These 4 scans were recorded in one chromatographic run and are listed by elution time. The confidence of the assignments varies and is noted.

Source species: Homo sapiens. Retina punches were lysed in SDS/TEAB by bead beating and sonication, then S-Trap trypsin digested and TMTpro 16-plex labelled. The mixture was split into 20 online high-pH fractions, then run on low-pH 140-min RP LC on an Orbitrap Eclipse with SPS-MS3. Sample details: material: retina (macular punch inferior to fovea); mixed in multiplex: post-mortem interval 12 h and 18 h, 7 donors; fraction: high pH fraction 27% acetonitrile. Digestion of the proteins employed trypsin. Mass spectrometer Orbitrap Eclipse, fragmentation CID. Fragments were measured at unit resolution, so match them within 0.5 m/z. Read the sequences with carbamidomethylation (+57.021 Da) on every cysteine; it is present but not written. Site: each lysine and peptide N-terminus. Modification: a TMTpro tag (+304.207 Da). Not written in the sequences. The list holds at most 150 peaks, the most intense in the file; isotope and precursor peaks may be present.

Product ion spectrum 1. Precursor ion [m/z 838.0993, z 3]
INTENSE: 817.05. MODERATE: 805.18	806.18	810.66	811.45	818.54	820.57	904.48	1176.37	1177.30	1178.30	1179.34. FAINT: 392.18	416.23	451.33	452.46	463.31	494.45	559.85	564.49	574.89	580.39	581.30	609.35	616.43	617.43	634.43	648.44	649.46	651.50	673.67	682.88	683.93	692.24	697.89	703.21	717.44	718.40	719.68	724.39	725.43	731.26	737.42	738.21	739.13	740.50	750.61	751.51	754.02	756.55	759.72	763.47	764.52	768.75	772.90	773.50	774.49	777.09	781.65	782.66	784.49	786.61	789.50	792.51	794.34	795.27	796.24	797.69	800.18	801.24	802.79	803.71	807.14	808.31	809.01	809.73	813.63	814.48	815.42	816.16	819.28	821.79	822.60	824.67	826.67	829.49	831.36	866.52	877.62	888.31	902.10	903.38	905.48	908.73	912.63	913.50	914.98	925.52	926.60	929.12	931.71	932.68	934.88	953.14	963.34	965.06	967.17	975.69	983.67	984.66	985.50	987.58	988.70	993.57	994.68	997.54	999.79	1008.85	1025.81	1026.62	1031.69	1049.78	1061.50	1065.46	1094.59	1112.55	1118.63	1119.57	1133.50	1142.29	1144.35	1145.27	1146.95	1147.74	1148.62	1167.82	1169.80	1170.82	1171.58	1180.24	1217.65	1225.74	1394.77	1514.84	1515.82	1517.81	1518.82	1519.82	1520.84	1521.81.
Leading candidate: SAPSADAPM[+15.9949]FVMGVNHEK
Conf.: 0.85
PTMs: oxidation on M9; Precursor error: +0.5 ppm; Protein match: Glyceraldehyde-3-phosphate dehydrogenase (GAPDH, P04406); Precursor neutral mass: 2511.276 Da; Termini: one end was not made by the enzyme
What each peak is: {"392.18": "b1", "451.33": "y1", "463.31": "b2", "580.39": "y2", "581.30": "y2 M+1", "648.44": "b10++", "697.89": "b11++", "717.44": "y3", "718.40": "b5", "763.47": "b12++", "805.18": "y11++", "904.48": "b7", "905.48": "b7 M+1", "967.17": "b16++", "987.58": "y6", "988.70": "y6 M+1", "1031.69": "b17++", "1118.63": "y7", "1119.57": "y7 M+1"}

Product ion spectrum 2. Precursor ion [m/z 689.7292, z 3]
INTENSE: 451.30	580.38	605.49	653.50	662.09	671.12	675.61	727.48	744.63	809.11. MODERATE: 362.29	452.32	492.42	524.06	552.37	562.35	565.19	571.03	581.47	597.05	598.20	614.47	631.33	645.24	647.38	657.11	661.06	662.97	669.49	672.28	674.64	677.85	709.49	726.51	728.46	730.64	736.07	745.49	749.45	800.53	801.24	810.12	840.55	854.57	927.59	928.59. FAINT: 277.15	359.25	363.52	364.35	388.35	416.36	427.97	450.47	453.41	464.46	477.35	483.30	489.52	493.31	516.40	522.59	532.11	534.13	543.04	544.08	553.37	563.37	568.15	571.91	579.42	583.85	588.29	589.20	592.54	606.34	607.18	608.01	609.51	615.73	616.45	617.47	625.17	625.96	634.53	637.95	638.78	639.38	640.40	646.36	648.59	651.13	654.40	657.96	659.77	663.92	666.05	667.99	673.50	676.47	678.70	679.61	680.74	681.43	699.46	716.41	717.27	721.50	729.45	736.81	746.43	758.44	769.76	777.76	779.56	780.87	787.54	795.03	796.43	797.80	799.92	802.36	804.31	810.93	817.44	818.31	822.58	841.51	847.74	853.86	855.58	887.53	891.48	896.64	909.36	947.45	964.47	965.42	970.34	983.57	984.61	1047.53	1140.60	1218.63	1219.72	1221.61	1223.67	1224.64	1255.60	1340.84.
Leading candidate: GPGPLQER[+0.9840]SLFEK
Conf.: 0.85
PTMs: citrullination on R8; Precursor error: +0.0 ppm; Protein match: Matrin-3 (MATR3, P43243); Precursor neutral mass: 2066.166 Da
What each peak is: {"362.29": "b1", "451.30": "y1", "452.32": "y1 M+1", "492.42": "b7++", "516.40": "b3", "543.04": "y6++", "571.03": "b8++", "580.38": "y2", "581.47": "y2 M+1", "605.49": "b9-H2O++", "614.47": "b9++", "662.09": "b10-H2O++", "671.12": "b10++", "726.51": "b5", "727.48": "y3", "728.46": "y3 M+1", "744.63": "b11++", "809.11": "b12++", "840.55": "y4", "841.51": "y4 M+1", "854.57": "b6", "855.58": "b6 M+1", "927.59": "y5", "928.59": "y5 M+1", "983.57": "b7", "984.61": "b7 M+1", "1140.60": "b8"}

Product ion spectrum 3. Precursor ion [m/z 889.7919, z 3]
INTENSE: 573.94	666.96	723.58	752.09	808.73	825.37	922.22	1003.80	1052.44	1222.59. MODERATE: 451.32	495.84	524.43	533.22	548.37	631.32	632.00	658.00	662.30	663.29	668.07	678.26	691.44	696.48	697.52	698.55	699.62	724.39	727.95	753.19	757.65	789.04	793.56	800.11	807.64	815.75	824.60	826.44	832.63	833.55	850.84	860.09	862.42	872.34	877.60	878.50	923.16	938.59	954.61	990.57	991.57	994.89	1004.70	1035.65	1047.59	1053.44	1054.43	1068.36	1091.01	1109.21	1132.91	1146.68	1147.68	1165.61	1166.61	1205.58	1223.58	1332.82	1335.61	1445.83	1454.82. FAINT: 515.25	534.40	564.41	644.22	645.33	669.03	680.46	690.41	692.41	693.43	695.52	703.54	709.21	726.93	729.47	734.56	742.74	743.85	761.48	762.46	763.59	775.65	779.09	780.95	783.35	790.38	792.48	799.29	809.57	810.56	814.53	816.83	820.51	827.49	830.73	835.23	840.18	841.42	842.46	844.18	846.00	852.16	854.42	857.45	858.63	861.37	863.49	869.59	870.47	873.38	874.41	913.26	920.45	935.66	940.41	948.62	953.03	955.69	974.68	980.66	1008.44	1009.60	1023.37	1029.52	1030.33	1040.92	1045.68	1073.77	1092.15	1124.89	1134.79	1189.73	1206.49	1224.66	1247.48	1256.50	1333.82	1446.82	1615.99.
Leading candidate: GSELWLGVDALGLNIYEQN[+0.9840]DR
Conf.: 0.65
Other candidates: GSELWLGVDALGLNIYEQ[+0.9840]NDR, 0.30
The doubt is over which residue is modified.
Protein match: Moesin (MSN, P26038); Precursor neutral mass: 2666.354 Da
What each peak is, assuming the first: {"515.25": "y4-H2O", "524.43": "b7++", "533.22": "y4", "534.40": "y4 M+1", "573.94": "b8++", "662.30": "y5", "663.29": "y5 M+1", "666.96": "b10++", "691.44": "b4", "692.41": "b4 M+1", "723.58": "b11++", "752.09": "b12++", "808.73": "b13++", "825.37": "y6", "826.44": "y6 M+1", "920.45": "y7-H2O", "922.22": "b15++", "938.59": "y7", "990.57": "b6", "991.57": "b6 M+1", "1003.80": "b16++", "1047.59": "b7", "1052.44": "y8", "1053.44": "y8 M+1", "1146.68": "b8", "1147.68": "b8 M+1", "1165.61": "y9", "1166.61": "y9 M+1", "1222.59": "y10", "1223.58": "y10 M+1", "1332.82": "b10", "1333.82": "b10 M+1", "1335.61": "y11", "1445.83": "b11", "1446.82": "b11 M+1", "1615.99": "b13"}

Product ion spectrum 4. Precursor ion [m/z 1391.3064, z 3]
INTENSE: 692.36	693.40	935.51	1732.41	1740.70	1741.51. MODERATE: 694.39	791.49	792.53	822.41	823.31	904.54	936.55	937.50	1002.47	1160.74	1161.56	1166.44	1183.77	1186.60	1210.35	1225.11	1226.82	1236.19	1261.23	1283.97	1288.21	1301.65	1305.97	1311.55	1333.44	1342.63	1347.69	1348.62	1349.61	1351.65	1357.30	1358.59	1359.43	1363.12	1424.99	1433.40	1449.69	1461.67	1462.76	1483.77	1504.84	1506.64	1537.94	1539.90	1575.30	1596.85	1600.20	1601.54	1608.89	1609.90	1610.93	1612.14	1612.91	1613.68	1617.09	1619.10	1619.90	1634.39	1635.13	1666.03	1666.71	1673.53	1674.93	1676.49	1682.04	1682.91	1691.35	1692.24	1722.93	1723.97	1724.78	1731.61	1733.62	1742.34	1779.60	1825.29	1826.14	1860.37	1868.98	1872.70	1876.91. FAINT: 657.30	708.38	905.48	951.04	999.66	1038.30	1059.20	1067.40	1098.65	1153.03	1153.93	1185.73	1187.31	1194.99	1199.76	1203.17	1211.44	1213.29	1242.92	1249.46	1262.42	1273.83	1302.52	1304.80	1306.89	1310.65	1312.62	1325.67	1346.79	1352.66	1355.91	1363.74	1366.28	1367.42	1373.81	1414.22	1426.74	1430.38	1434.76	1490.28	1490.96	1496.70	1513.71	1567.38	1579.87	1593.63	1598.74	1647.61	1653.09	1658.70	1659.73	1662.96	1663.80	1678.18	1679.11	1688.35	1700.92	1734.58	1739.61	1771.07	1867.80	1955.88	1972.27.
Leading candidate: CVEELPEWNFDGSSTLQSEGSNSDMYLVPAAMFR with an M+1 precursor
Conf.: 0.45
Other candidates: CVEELPEWN[+0.9840]FDGSSTLQSEGSNSDMYLVPAAMFR, 0.15; CVEELPEWNFDGSSTLQSEGSN[+0.9840]SDMYLVPAAMFR, 0.15; CVEELPEWNFDGSSTLQ[+0.9840]SEGSNSDMYLVPAAMFR, 0.05
Protein match: Glutamine synthetase (GLUL, P15104); Precursor neutral mass: 4170.897 Da (M+1 peak)
What each peak is, assuming the first: {"692.36": "y6", "791.49": "y7", "822.41": "b4", "823.31": "b4 M+1", "904.54": "y8", "905.48": "y8 M+1", "935.51": "b5", "936.55": "b5 M+1", "1161.56": "b7", "1347.69": "b8", "1348.62": "b8 M+1", "1461.67": "b9", "1608.89": "b10", "1609.90": "b10 M+1", "1619.10": "y29++", "1658.70": "y15", "1659.73": "y15 M+1", "1682.04": "b27-H2O++", "1740.70": "b28++", "1867.80": "b13"}